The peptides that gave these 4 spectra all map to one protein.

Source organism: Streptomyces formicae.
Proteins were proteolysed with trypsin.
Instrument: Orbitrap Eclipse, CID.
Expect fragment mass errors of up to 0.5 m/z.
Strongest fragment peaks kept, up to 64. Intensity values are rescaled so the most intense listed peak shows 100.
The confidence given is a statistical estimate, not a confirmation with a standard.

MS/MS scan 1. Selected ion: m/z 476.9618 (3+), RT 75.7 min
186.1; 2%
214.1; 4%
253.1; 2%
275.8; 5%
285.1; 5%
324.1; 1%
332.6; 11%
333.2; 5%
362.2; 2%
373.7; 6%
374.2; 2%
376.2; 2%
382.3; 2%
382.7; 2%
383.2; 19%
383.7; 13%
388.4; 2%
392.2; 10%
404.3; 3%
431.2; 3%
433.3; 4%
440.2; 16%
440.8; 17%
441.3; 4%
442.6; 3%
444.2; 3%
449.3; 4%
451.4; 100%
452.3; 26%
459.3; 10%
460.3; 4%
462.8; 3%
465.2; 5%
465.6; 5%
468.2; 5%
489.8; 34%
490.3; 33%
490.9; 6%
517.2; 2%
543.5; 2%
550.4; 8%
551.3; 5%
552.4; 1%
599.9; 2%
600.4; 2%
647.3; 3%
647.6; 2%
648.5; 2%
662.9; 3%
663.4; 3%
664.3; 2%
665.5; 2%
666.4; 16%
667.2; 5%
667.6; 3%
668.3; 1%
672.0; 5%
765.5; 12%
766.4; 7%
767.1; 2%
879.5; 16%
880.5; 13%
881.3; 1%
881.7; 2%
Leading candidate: [TMTpro]-VFDVNVK[TMTpro] (very high, 99%)
Peak identities:
186.1; 2% "?"
214.1; 4% "?"
253.1; 2% "?"
275.8; 5% "?"
285.1; 5% "?"
324.1; 1% "?"
332.6; 11% "y3++"
333.2; 5% "?"
362.2; 2% "?"
373.7; 6% "?"
374.2; 2% "?"
376.2; 2% "a1"
382.3; 2% "y4++"
382.7; 2% "?"
383.2; 19% "b4++"
383.7; 13% "?"
388.4; 2% "?"
392.2; 10% "?"
404.3; 3% "b1"
431.2; 3% "?"
433.3; 4% "y1-H2O"
440.2; 16% "b5++ or y5++"
440.8; 17% "?"
441.3; 4% "?"
442.6; 3% "?"
444.2; 3% "?"
449.3; 4% "?"
451.4; 100% "y1"
452.3; 26% "y1 iso1"
459.3; 10% "?"
460.3; 4% "?"
462.8; 3% "?"
465.2; 5% "?"
465.6; 5% "?"
468.2; 5% "?"
489.8; 34% "b6++"
490.3; 33% "?"
490.9; 6% "?"
517.2; 2% "?"
543.5; 2% "?"
550.4; 8% "y2"
551.3; 5% "?"
552.4; 1% "?"
599.9; 2% "?"
600.4; 2% "?"
647.3; 3% "?"
647.6; 2% "?"
648.5; 2% "?"
662.9; 3% "?"
663.4; 3% "?"
664.3; 2% "?"
665.5; 2% "?"
666.4; 16% "b3"
667.2; 5% "b3 iso1"
667.6; 3% "?"
668.3; 1% "?"
672.0; 5% "?"
765.5; 12% "b4"
766.4; 7% "b4 iso1"
767.1; 2% "?"
879.5; 16% "b5"
880.5; 13% "?"
881.3; 1% "?"
881.7; 2% "?"

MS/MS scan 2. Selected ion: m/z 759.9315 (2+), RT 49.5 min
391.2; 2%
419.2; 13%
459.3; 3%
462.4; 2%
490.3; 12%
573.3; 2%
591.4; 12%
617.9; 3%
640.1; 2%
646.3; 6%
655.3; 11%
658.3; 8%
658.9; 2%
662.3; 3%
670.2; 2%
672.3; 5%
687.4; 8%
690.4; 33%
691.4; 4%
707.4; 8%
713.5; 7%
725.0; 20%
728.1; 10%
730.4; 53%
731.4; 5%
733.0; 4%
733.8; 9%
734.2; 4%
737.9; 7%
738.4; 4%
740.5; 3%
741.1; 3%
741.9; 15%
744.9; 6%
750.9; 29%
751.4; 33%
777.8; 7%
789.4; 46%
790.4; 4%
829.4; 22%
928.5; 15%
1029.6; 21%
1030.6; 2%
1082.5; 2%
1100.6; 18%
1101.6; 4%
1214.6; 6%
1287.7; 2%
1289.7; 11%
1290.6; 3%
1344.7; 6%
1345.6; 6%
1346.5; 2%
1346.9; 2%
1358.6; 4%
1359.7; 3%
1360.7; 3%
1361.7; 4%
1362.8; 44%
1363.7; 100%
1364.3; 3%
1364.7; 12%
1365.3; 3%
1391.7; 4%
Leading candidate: [TMTpro]-NATVVPSSAGVGR (very high, 99%)
Peak identities:
391.2; 2% "a1"
419.2; 13% "b1"
459.3; 3% "y5"
462.4; 2% "a2"
490.3; 12% "b2"
573.3; 2% "b3-H2O"
591.4; 12% "b3"
617.9; 3% "?"
640.1; 2% "?"
646.3; 6% "?"
655.3; 11% "?"
658.3; 8% "?"
658.9; 2% "?"
662.3; 3% "a4"
670.2; 2% "?"
672.3; 5% "b4-H2O"
687.4; 8% "?"
690.4; 33% "b4"
691.4; 4% "b4 iso1"
707.4; 8% "?"
713.5; 7% "?"
725.0; 20% "?"
728.1; 10% "?"
730.4; 53% "y8"
731.4; 5% "y8 iso1"
733.0; 4% "?"
733.8; 9% "?"
734.2; 4% "?"
737.9; 7% "?"
738.4; 4% "?"
740.5; 3% "?"
741.1; 3% "?"
741.9; 15% "?"
744.9; 6% "?"
750.9; 29% "parent-H2O++"
751.4; 33% "?"
777.8; 7% "?"
789.4; 46% "b5"
790.4; 4% "b5 iso1"
829.4; 22% "y9"
928.5; 15% "y10"
1029.6; 21% "y11"
1030.6; 2% "y11 iso1"
1082.5; 2% "?"
1100.6; 18% "y12"
1101.6; 4% "y12 iso1"
1214.6; 6% "?"
1287.7; 2% "b11"
1289.7; 11% "?"
1290.6; 3% "?"
1344.7; 6% "b12"
1345.6; 6% "b12 iso1"
1346.5; 2% "?"
1346.9; 2% "?"
1358.6; 4% "?"
1359.7; 3% "?"
1360.7; 3% "?"
1361.7; 4% "?"
1362.8; 44% "?"
1363.7; 100% "?"
1364.3; 3% "?"
1364.7; 12% "?"
1365.3; 3% "?"
1391.7; 4% "?"

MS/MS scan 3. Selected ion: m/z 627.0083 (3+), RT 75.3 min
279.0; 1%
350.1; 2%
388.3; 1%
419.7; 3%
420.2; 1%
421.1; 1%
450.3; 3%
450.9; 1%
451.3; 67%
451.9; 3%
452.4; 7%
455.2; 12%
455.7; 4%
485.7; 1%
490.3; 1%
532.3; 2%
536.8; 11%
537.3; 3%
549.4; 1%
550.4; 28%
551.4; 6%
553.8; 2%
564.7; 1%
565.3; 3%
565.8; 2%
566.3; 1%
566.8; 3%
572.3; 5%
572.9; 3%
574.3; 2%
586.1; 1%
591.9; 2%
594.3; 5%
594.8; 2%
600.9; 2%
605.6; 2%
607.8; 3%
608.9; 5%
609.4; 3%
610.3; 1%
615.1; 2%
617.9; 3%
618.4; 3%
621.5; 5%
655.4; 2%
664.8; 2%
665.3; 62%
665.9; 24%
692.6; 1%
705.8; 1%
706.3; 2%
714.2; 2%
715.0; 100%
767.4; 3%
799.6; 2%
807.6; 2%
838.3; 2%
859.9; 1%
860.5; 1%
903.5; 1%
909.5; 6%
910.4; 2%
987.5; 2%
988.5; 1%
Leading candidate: [TMTpro]-FDAEAAYDAAVK[TMTpro] (very high, 99%)
Peak identities:
279.0; 1% "?"
350.1; 2% "?"
388.3; 1% "?"
419.7; 3% "?"
420.2; 1% "?"
421.1; 1% "?"
450.3; 3% "?"
450.9; 1% "?"
451.3; 67% "y1"
451.9; 3% "?"
452.4; 7% "?"
455.2; 12% "b6++"
455.7; 4% "?"
485.7; 1% "?"
490.3; 1% "?"
532.3; 2% "?"
536.8; 11% "b7++"
537.3; 3% "?"
549.4; 1% "?"
550.4; 28% "y2"
551.4; 6% "y2 iso1"
553.8; 2% "?"
564.7; 1% "?"
565.3; 3% "?"
565.8; 2% "?"
566.3; 1% "?"
566.8; 3% "?"
572.3; 5% "?"
572.9; 3% "?"
574.3; 2% "?"
586.1; 1% "?"
591.9; 2% "?"
594.3; 5% "b8++"
594.8; 2% "?"
600.9; 2% "?"
605.6; 2% "?"
607.8; 3% "?"
608.9; 5% "?"
609.4; 3% "?"
610.3; 1% "?"
615.1; 2% "?"
617.9; 3% "?"
618.4; 3% "?"
621.5; 5% "?"
655.4; 2% "?"
664.8; 2% "?"
665.3; 62% "b10++"
665.9; 24% "?"
692.6; 1% "?"
705.8; 1% "?"
706.3; 2% "?"
714.2; 2% "?"
715.0; 100% "b11++"
767.4; 3% "b4"
799.6; 2% "?"
807.6; 2% "?"
838.3; 2% "b5"
859.9; 1% "?"
860.5; 1% "?"
903.5; 1% "?"
909.5; 6% "b6"
910.4; 2% "b6 iso1"
987.5; 2% "?"
988.5; 1% "?"

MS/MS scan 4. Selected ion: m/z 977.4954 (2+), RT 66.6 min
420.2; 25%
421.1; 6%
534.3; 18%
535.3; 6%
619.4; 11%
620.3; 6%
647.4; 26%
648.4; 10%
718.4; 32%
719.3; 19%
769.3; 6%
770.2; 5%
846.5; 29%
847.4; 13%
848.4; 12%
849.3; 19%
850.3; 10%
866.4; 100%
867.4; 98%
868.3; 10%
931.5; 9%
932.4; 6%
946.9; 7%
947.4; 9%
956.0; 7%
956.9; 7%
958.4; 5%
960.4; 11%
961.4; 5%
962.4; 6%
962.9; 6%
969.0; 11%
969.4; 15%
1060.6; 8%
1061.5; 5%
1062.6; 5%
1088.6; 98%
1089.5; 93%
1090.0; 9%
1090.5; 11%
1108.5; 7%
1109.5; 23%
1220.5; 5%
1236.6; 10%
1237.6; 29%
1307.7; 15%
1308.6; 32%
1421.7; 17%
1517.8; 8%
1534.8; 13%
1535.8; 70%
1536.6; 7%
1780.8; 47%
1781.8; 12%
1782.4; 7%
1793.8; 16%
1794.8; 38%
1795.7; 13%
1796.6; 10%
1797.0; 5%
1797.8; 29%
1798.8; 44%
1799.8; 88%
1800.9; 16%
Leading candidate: [TMTpro]-DNLAQEIPSGTSFDR (very high, 99%)
Peak identities:
420.2; 25% "b1"
421.1; 6% "b1 iso1"
534.3; 18% "b2"
535.3; 6% "b2 iso1"
619.4; 11% "a3"
620.3; 6% "?"
647.4; 26% "b3"
648.4; 10% "b3 iso1"
718.4; 32% "b4"
719.3; 19% "b4 iso1"
769.3; 6% "y7"
770.2; 5% "?"
846.5; 29% "b5"
847.4; 13% "b5 iso1"
848.4; 12% "?"
849.3; 19% "y8-NH3"
850.3; 10% "y8-NH3 iso1"
866.4; 100% "y8"
867.4; 98% "?"
868.3; 10% "?"
931.5; 9% "?"
932.4; 6% "?"
946.9; 7% "?"
947.4; 9% "?"
956.0; 7% "?"
956.9; 7% "?"
958.4; 5% "b6-NH3"
960.4; 11% "?"
961.4; 5% "?"
962.4; 6% "y9-NH3"
962.9; 6% "?"
969.0; 11% "?"
969.4; 15% "?"
1060.6; 8% "a7"
1061.5; 5% "?"
1062.6; 5% "?"
1088.6; 98% "b7"
1089.5; 93% "?"
1090.0; 9% "?"
1090.5; 11% "?"
1108.5; 7% "y10"
1109.5; 23% "?"
1220.5; 5% "?"
1236.6; 10% "y11"
1237.6; 29% "?"
1307.7; 15% "y12"
1308.6; 32% "?"
1421.7; 17% "?"
1517.8; 8% "?"
1534.8; 13% "y14"
1535.8; 70% "?"
1536.6; 7% "?"
1780.8; 47% "?"
1781.8; 12% "?"
1782.4; 7% "?"
1793.8; 16% "?"
1794.8; 38% "?"
1795.7; 13% "?"
1796.6; 10% "?"
1797.0; 5% "?"
1797.8; 29% "?"
1798.8; 44% "?"
1799.8; 88% "?"
1800.9; 16% "?"

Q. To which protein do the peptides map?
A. Alpha-1,2-mannosidase (KY5_6162c, A0A291QH95).

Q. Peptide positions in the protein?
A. VFDVNVK (262-268), DNLAQEIPSGTSFDR (626-640), FDAEAAYDAAVK (797-808), NATVVPSSAGVGR (809-821).

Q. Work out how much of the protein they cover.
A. Covered residues: 47/1274 (4%).